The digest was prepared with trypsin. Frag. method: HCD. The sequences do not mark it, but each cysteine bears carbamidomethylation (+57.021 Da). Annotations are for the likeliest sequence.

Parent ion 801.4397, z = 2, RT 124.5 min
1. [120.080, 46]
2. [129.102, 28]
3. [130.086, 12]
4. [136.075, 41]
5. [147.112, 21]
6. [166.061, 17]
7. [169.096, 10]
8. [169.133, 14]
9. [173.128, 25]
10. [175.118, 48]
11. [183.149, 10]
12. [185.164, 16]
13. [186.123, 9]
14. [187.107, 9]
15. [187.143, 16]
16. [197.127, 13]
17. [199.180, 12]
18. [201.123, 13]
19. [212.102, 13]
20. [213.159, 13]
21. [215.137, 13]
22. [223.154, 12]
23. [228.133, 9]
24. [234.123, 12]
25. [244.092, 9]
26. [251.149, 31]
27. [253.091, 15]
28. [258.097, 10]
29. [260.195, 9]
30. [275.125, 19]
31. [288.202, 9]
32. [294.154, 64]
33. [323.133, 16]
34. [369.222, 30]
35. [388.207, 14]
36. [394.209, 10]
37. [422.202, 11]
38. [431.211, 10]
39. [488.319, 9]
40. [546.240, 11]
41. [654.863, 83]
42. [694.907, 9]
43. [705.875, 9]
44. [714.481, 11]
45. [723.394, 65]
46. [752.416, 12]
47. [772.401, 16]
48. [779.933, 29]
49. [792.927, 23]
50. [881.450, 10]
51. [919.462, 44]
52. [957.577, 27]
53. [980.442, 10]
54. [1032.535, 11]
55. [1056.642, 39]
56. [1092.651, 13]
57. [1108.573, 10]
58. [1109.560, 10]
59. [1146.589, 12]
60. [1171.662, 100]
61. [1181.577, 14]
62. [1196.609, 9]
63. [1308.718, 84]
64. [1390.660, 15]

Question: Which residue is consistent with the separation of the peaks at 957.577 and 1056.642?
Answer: The two peaks differ by 99.065; this matches valine (V), residue mass 99.068.

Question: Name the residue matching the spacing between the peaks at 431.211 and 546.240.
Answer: Peak-to-peak difference 115.029; matches aspartate (D), residue mass 115.027.

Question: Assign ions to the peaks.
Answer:
  175.118 y1 +R
  288.202 y2 +L
  488.319 y4 +SL
  714.481 y6 +LL
  957.577 y8 +NE
  1056.642 y9 +V
  1171.662 y10 +D
  1308.718 y11 +H
  654.863 y11²⁺
  723.394 y12²⁺ +H
  294.154 b2 +[+43.0058]-IH
  431.211 b3 +H
  546.240 b4 +D
  705.875 b12-NH3²⁺
  129.102 a1
  792.927 p-NH3²⁺
  173.128 internal LS-CO
  201.123 internal LS
  244.092 internal NE
  253.091 internal HD
  275.125 internal HH

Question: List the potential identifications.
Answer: [+43.0058]-IHHDVNELLSLLR
Posterior probability: 99%

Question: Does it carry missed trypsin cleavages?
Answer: Count: 0.

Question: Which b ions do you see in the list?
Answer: b2, b3 and b4.

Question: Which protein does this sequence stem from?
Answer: Gamma-tubulin complex component 2 (TUBGCP2, Q9BSJ2), residues 6 to 18.